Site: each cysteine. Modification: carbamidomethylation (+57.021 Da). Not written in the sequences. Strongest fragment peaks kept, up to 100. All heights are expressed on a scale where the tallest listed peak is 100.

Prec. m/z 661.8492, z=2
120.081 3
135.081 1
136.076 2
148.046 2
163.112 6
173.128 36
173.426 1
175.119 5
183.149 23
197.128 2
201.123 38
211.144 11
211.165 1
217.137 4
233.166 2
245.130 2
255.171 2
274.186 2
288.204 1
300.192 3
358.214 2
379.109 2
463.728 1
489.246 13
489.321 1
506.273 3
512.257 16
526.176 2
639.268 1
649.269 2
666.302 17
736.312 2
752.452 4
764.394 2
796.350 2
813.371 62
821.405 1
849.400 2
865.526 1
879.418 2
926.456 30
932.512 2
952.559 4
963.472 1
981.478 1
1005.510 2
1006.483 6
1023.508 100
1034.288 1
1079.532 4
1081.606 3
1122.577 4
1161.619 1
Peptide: SLVPLFCW(+31.99)LR - probable
Modifications: dioxidation on W8
Formula: C62H95N15O15S
Calculated mass: 1321.6853 Da
Mass error: -1.1 ppm
Intensity explained: 87%
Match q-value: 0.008
Source protein: S-adenosylmethionine-dependent nucleotide dehydratase RSAD2 (RSAD2, Q8WXG1)
Protein positions: 27-36
Neutral mass: 1321.684 Da
Peak labels: [(175.119, "y1"), (288.204, "y2"), (506.273, "y3"), (666.302, "y4"), (813.371, "y5"), (926.456, "y6"), (463.728, "y6^2"), (1023.508, "y7"), (512.257, "y7^2"), (1122.577, "y8"), (201.123, "b2"), (300.192, "b3"), (489.246, "y3-NH3"), (796.350, "y5-NH3"), (1006.483, "y7-NH3"), (173.128, "a2"), (183.149, "internal PL-CO"), (197.128, "internal VP"), (211.144, "internal PL"), (358.214, "internal PLF"), (379.109, "internal CW(+31.99)"), (526.176, "internal FCW(+31.99)"), (736.312, "internal PLFCW(+31.99)"), (849.400, "internal PLFCW(+31.99)L"), (120.081, "F immonium")]

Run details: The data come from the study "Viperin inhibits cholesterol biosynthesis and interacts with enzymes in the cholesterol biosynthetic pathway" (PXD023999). Organism of origin: Homo sapiens. Conditions of this sample: strain: HEK293T; material: cells; genotype: 3x-FLAG-viperin overexpression; treatment: anti-FLAG pull-down; extract: anti-FLAG immunoprecipitation. Digestion was done with trypsin. MS2 spectra: HCD, acquired on Orbitrap Fusion.